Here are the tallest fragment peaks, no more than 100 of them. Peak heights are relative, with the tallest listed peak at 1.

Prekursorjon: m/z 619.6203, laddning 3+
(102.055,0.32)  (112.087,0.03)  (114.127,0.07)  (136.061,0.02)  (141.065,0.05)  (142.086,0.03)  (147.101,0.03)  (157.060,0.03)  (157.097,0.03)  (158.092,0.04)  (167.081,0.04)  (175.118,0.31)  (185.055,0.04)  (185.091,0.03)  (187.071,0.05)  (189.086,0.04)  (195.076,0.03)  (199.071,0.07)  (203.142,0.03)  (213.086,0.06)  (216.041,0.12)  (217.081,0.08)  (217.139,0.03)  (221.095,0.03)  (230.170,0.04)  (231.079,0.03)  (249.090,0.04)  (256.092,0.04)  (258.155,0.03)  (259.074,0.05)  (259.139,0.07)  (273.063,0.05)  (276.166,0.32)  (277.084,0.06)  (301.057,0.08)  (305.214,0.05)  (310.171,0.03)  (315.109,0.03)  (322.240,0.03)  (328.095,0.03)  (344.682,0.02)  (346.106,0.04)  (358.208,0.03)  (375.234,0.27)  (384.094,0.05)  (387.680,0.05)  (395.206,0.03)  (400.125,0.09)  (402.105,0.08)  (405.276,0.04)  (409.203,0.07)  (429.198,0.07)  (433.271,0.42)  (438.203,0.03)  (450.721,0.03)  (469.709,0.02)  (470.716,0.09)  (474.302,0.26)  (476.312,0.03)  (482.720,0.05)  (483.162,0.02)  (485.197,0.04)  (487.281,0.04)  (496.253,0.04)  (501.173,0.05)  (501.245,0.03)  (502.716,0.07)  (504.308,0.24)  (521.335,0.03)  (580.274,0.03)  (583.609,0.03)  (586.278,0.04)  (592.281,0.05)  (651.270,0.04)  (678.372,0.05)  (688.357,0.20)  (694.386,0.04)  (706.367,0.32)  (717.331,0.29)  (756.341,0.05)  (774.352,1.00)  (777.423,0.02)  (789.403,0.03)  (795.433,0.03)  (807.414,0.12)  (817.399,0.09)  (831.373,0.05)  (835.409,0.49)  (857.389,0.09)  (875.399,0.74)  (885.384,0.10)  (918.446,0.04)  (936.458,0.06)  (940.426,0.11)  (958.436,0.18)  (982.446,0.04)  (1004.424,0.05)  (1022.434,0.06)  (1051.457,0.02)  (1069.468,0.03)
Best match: [+304.2071]-QADSEM[+15.9949]TGY[+79.9663]VVTR
Certainty: secure
Modified residues: a TMTpro tag on the N-terminus, oxidation on M6 and phosphorylation on Y9
Chemical formula: C68[13C]7H123N18[15N]2O30PS
Theoretical neutral mass: 1855.8348 Da
Explained intensity: 80%
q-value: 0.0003
Protein's organism: Homo sapiens
Observed mass: 1855.839 Da
Order not shown by the fragments: D3-S4
Interpreted peaks: y6 at 774.352, y7 at 875.399, b5 at 835.409, b1 at 433.271, y2 at 276.166, b4 at 706.367, imm E at 102.055, y1 at 175.118, y5 at 717.331, y3 at 375.234, y4 at 474.302, b2 at 504.308, b4-18 at 688.357, y8-64 at 958.436, imm Y(ph) at 216.041, a5 at 807.414, b5-18 at 817.399, internal GY[+79.9663]V at 400.125, y7-18 at 857.389, internal GY[+79.9663] at 301.057, internal TGY[+79.9663] at 402.105, internal SE at 217.081, y8-18^2 at 502.716, y7-18^2 at 429.198, y2-17 at 259.139, internal SE-18 at 199.071, y8 at 1022.434, internal EM[+15.9949] at 277.084, internal TGY[+79.9663]-18 at 384.094, a4 at 678.372, tag ion at 305.214, y6^2 at 387.680, internal AD at 187.071, internal TGY[+79.9663]V at 501.173, internal EM[+15.9949]-18 at 259.074, internal GY[+79.9663]-28 at 273.063, y8-18 at 1004.424, y6-18 at 756.341, b6-64 at 918.446, internal M[+15.9949]T at 249.090, b2-17 at 487.281, b6 at 982.446, y1-17 at 158.092, internal SE-28 at 189.086, a1 at 405.276, internal M[+15.9949]T-28 at 221.095, internal M[+15.9949]T-18 at 231.079, y3-17 at 358.208, imm R-17 at 112.087, a2 at 476.312, y7^2 at 438.203, y2-18 at 258.155

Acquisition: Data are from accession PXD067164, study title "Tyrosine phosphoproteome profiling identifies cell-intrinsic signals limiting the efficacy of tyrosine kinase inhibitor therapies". Sample species: Homo sapiens. The sample: material: cultured cancer cells; medium: RPMI-1640 with 10% FBS; extract: phosphotyrosine peptide immunoprecipitation then Fe-NTA enrichment. Digestion protease: trypsin. How were the spectra acquired? On Orbitrap Exploris 480, using HCD.